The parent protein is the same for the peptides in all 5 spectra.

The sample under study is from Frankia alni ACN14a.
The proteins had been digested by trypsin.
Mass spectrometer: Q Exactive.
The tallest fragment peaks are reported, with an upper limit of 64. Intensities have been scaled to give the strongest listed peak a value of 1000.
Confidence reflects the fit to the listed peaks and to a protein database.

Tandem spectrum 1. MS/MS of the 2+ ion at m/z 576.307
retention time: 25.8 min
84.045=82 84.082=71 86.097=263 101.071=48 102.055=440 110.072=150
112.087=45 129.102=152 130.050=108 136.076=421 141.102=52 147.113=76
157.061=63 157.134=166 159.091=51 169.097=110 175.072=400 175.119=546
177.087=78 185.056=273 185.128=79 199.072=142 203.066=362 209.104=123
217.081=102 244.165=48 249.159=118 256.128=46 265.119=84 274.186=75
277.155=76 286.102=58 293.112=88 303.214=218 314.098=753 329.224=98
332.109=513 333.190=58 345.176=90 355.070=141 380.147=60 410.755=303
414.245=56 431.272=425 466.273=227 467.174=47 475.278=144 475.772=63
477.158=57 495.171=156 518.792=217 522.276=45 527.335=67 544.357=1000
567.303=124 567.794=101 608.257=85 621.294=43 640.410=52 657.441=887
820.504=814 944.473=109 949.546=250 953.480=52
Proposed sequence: DSEYLLQKR (firm, 99%)
Interpreted peaks: 84.045 imm. E-H2O | 84.082 imm. K-NH3 | 86.097 imm. L/I | 101.071 imm. Q | 102.055 imm. E | 112.087 imm. R-NH3 | 136.076 imm. Y | 175.072 a2 | 175.119 y1 | 185.056 b2-H2O | 199.072 int(SE-H2O) | 203.066 b2 | 217.081 int(SE) | 249.159 int(YL-CO) | 265.119 int(EY-CO) | 277.155 int(YL) | 293.112 int(EY) | 303.214 y2 | 314.098 b3-H2O | 329.224 y5++ | 332.109 b3 | 380.147 int(SEY) | 410.755 y6++ | 414.245 y3-NH3 | 431.272 y3 | 466.273 y7-H2O++ | 467.174 a4 | 475.278 y7++ | 477.158 b4-H2O | 495.171 b4 | 518.792 y8++ | 527.335 y4-NH3 | 544.357 y4 | 567.303 p-H2O++ | 567.794 p-NH3++ | 608.257 b5 | 640.410 y5-NH3 | 657.441 y5 | 820.504 y6 | 949.546 y7

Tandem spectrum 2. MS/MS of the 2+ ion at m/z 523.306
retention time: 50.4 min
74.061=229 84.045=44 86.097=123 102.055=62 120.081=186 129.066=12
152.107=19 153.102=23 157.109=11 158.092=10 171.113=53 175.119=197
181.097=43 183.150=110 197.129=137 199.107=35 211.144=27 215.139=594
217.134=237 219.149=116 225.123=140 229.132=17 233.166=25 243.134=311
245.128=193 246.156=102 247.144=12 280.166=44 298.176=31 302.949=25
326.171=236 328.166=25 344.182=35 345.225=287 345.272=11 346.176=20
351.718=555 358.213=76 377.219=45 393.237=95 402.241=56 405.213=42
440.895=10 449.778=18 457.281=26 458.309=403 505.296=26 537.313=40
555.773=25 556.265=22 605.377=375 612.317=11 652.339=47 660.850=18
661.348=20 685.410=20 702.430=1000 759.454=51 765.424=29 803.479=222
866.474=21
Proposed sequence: ELTPFIVAR (firm, 99%)
Interpreted peaks: 74.061 imm. T | 84.045 imm. E-H2O | 86.097 imm. L/I | 102.055 a1 | 120.081 imm. F | 157.109 y1-H2O | 158.092 y1-NH3 | 171.113 int(VA) | 175.119 y1 | 181.097 int(TP-H2O) | 199.107 int(TP) | 215.139 a2 | 217.134 int(PF-CO) | 225.123 b2-H2O | 229.132 y2-NH3 | 243.134 b2 | 245.128 int(PF) | 246.156 y2 | 326.171 b3-H2O | 328.166 int(TPF-H2O) | 344.182 b3 | 345.225 y3 | 346.176 int(TPF) | 351.718 y6++ | 358.213 int(PFI) | 393.237 y7-H2O++ | 402.241 y7++ | 449.778 y8-H2O++ | 458.309 y4 | 605.377 y5 | 685.410 y6-NH3 | 702.430 y6 | 803.479 y7
Looks chimeric with: FVPLDETIDSFKR (3+), giving 247.144 b2 | 457.281 b4 | 537.313 y4 | 652.339 y5 | 765.424 y6 | 866.474 y7

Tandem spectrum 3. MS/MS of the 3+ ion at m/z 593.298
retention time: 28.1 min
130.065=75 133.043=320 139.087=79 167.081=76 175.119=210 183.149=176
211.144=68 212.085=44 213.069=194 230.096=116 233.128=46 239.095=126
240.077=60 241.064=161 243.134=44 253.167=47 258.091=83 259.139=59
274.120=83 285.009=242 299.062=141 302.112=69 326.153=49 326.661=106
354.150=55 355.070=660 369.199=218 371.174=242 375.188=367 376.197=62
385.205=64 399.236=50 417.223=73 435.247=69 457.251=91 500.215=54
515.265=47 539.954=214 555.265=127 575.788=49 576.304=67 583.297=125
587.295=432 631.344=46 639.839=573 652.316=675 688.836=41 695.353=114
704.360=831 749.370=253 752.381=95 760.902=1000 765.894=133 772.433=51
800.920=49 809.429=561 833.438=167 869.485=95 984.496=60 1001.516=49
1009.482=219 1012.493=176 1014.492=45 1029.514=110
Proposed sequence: C(cam)PIEIRPYPPGEHGR (firm, 99%)
Interpreted peaks: 133.043 a1 | 175.119 y1 | 183.149 int(PI-CO) | 211.144 int(PI) | 230.096 a2 | 240.077 b2-H2O | 243.134 int(IE) | 258.091 b2 | 326.661 y6++ | 369.199 y3 | 371.174 b3 | 375.188 y7++ | 376.197 b6-H2O++ | 385.205 b6++ | 399.236 int(EIR) | 417.223 int(RPY) | 500.215 b4 | 515.265 b8++ | 539.954 y14+++ | 555.265 y5 | 583.297 y10++ | 587.295 p-H2O+++ | 639.839 y11++ | 652.316 y6 | 695.353 y12-H2O++ | 704.360 y12++ | 749.370 y7 | 752.381 b6-NH3 | 760.902 y13++ | 800.920 y14-NH3++ | 809.429 y14++ | 1009.482 y9 | 1012.493 b8-NH3 | 1029.514 b8

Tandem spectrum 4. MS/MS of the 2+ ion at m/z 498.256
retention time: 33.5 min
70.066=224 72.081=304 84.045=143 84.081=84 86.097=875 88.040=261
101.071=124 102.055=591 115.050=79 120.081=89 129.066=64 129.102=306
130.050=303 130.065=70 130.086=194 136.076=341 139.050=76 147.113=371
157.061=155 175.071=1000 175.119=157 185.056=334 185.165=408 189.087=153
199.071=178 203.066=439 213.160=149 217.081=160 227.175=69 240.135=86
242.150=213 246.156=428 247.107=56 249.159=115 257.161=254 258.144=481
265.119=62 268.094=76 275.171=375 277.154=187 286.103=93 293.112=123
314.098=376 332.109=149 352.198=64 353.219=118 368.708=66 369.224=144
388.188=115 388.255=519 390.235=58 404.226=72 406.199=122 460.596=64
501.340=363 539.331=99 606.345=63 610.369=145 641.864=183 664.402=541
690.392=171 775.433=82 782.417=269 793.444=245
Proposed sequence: DSEYLLQK (firm, 99%)
Interpreted peaks: 84.045 imm. E-H2O | 84.081 imm. K-NH3 | 86.097 imm. L/I | 88.040 a1 | 101.071 imm. Q | 102.055 imm. E | 129.102 y1-H2O | 130.086 y1-NH3 | 136.076 imm. Y | 147.113 y1 | 175.071 a2 | 185.056 b2-H2O | 189.087 int(SE-CO) | 199.071 int(SE-H2O) | 203.066 b2 | 217.081 int(SE) | 227.175 int(LL) | 242.150 int(LQ) | 249.159 int(YL-CO) | 257.161 y2-H2O | 258.144 y2-NH3 | 265.119 int(EY-CO) | 275.171 y2 | 277.154 int(YL) | 293.112 int(EY) | 314.098 b3-H2O | 332.109 b3 | 388.188 int(EYL-H2O) | 388.255 y3 | 406.199 int(EYL) | 501.340 y4 | 664.402 y5 | 775.433 y6-H2O | 793.444 y6

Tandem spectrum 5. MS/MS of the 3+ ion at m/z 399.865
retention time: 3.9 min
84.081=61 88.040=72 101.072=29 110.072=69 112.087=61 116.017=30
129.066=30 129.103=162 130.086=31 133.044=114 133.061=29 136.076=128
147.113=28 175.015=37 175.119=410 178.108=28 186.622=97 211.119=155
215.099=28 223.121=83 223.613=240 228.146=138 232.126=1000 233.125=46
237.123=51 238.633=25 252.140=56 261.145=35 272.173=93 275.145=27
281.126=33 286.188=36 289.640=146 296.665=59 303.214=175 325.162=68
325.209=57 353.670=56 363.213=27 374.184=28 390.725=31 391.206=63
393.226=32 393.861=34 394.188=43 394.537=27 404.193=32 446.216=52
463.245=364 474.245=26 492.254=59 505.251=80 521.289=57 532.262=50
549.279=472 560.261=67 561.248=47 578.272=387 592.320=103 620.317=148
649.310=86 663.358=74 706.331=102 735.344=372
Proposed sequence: ARYTGADC(cam)KR (firm, 99%)
Interpreted peaks: 84.081 imm. K-NH3 | 88.040 imm. D | 101.072 int(GA-CO) | 112.087 imm. R-NH3 | 129.066 int(GA) | 133.044 imm. C(cam) | 136.076 imm. Y | 175.119 y1 | 211.119 b2-NH3 | 223.613 y3-NH3++ | 228.146 b2 | 232.126 y3++ | 275.145 b5++ | 281.126 y4-NH3++ | 286.188 y2-NH3 | 289.640 y4++ | 303.214 y2 | 325.162 y5++ | 353.670 y6++ | 363.213 a3 | 374.184 b3-NH3 | 391.206 b3 | 393.861 p-H2O+++ | 394.188 p-NH3+++ | 404.193 y7++ | 446.216 y3-NH3 | 463.245 y3 | 474.245 b4-H2O | 492.254 b4 | 549.279 b5 | 560.261 y4-H2O | 561.248 y4-NH3 | 578.272 y4 | 592.320 a6 | 620.317 b6 | 649.310 y5 | 706.331 y6 | 735.344 b7

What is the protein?
Small ribosomal subunit protein uS4 (rpsD, Q0RRP4).

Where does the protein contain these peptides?
ARYTGADCKR (2-11), CPIEIRPYPPGEHGR (31-45), DSEYLLQK (50-57), DSEYLLQKR (50-58), ELTPFIVAR (153-161).

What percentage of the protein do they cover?
43/209 residues (21%).